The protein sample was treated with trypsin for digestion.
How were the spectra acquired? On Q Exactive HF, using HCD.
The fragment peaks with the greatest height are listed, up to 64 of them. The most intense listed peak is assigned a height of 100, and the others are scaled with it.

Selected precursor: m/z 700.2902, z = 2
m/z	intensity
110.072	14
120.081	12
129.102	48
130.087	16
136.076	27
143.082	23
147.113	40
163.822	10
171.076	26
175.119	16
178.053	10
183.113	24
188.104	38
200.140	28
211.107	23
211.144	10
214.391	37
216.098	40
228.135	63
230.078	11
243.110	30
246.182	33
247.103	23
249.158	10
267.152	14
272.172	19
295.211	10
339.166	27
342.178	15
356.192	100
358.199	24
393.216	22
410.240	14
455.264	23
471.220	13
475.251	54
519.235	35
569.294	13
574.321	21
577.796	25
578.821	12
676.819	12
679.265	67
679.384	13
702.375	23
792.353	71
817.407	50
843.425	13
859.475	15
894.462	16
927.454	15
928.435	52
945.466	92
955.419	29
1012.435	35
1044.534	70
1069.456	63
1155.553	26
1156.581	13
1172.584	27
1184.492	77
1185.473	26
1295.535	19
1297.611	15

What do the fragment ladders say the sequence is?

For precursor m/z 700.2902 and charge 2+: neutral mass 1398.566 Da.

Series: y; read from: C-terminus; start: water plus a proton (19.018):
y1 175.119: +156.101 = R
y2 272.172: +97.053 = P
y4 519.235: +247.063 = maybe C(+57.02) + S; order not shown
y5 679.265: +160.030 = C(+57.02)
y6 792.353: +113.088 = L/I
y7 955.419: +163.066 = Y
y8 1012.435: +57.016 = G
y9 1069.456: +57.021 = G
y10 1184.492: +115.036 = D
Gap from the last y ion to MH+: 215.08 = maybe N + T, or Q + S; order not shown

Combined: <gap 215.08>DGGYLC(cam)<gap 247.063>PR. These steps give only the mass of each gap. Each L may be isoleucine.

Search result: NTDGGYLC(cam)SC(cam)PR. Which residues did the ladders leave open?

215.08 = NT (calculated 215.091)
247.063 = SC(cam) (calculated 247.063)
Its calculated mass is 1398.566 Da, and the precursor gives 1398.566.

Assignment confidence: very high, 99%
Identified fragments: 175.119: y1; 272.172: y2; 519.235: y4; 679.265: y5; 792.353: y6; 955.419: y7; 1012.435: y8; 1069.456: y9; 1184.492: y10; 216.098: b2; 188.104: a2; 230.078: int. DGG; 136.076: immonium Y